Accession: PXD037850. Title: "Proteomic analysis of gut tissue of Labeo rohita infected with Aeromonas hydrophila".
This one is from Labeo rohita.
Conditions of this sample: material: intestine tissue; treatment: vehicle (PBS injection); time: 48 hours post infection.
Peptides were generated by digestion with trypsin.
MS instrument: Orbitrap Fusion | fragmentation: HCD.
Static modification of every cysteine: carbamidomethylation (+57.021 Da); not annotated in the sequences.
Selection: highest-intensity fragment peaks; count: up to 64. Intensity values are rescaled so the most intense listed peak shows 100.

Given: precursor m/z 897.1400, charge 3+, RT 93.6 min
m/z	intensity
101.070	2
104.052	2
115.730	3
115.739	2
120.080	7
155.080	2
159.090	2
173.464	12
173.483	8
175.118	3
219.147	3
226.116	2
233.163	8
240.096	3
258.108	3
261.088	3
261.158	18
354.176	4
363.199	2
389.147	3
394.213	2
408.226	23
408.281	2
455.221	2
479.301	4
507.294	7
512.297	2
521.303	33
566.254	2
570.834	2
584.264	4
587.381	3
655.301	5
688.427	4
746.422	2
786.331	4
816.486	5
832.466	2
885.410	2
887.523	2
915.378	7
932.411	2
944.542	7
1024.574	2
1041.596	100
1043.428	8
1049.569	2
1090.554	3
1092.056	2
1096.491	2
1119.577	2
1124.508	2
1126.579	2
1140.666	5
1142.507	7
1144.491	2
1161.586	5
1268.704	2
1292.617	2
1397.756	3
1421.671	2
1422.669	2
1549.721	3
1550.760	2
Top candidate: IFFVPAAGGTEAMEQVPGAQTSIVLR
How sure: firm, 99%
Theoretical neutral mass: 2688.3945 Da | Precursor error: +1.4 ppm | Backbone bonds with an ion: 16 of 25 | Observed mass: 2688.398 Da | Residues the ladder does not order: I1-F2, P5-A7, G8-E11, S22-L25
Fragment ions: 101.070 (immonium Q), 104.052 (immonium M), 120.080 (immonium F), 155.080 (int. PG), 175.118 (y1), 226.116 (int. PGA), 233.163 (a2), 240.096 (int. EQ-18), 258.108 (int. EQ), 261.088 (int. ME), 261.158 (b2), 354.176 (int. PGAQ), 389.147 (int. MEQ), 394.213 (int. FFV), 408.226 (b3), 455.221 (int. PGAQT), 479.301 (a4), 507.294 (b4), 512.297 (y10-18(2+)), 521.303 (y10(2+)), 570.834 (y11(2+)), 587.381 (y5), 688.427 (y6), 746.422 (b7), 816.486 (y7), 887.523 (y8), 944.542 (y9), 1024.574 (y10-17), 1041.596 (y10), 1090.554 (b11), 1092.056 (y22(2+)), 1140.666 (y11), 1161.586 (b12), 1268.704 (y12), 1292.617 (b13), 1397.756 (y13), 1421.671 (b14), 1422.669 (b14 isotope), 1549.721 (b15)